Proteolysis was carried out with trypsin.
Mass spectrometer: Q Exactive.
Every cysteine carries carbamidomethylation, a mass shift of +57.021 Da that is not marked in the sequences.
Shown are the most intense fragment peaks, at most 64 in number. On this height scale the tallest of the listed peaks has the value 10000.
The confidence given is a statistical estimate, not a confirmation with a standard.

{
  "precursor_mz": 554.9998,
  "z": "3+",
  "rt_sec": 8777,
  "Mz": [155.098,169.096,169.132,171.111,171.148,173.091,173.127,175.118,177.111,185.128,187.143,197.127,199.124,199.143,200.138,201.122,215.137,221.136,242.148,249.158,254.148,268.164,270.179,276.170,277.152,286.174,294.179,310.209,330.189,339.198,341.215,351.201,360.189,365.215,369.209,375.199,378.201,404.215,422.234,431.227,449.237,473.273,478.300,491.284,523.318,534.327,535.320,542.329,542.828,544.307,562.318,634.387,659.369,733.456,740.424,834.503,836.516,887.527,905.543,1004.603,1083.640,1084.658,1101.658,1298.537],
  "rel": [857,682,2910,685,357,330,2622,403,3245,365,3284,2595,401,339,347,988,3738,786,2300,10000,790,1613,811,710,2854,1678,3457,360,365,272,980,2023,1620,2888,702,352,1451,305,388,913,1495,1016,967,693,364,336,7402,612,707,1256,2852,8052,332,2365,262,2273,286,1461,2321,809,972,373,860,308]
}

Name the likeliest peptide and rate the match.
YITLAPVATVVGLAFK
Confidence: very strong

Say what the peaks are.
{"249.158": "a2", "634.387": "y6", "535.320": "y5", "215.137": "int(IT)", "294.179": "y2", "187.143": "int(IT-CO)", "169.132": "int(PV-CO)", "365.215": "y3", "277.152": "b2", "562.318": "b5", "173.127": "int(TV-CO)", "197.127": "int(PV)", "733.456": "y7", "905.543": "y9", "242.148": "int(GLA)", "834.503": "y8", "286.174": "int(TLA)", "360.189": "b3-H2O", "268.164": "y5++", "887.527": "y9-H2O", "378.201": "b3", "544.307": "b5-H2O", "473.273": "b4-H2O", "201.122": "int(TV)", "341.215": "int(VGLA)", "1083.640": "y11-H2O", "478.300": "y4", "1101.658": "y11", "270.179": "int(VGL)", "1004.603": "y10", "276.170": "y2-H2O", "542.828": "y11-H2O++ 13C", "369.209": "int(PVAT)", "491.284": "b4", "171.111": "int(VA)", "169.096": "int(AP)", "542.329": "y11-H2O++", "185.128": "int(LA)", "171.148": "int(VV-CO)", "199.143": "int(VV)", "534.327": "a5", "659.369": "b6", "173.091": "int(AT)", "339.198": "int(APVA)", "740.424": "b7-H2O"}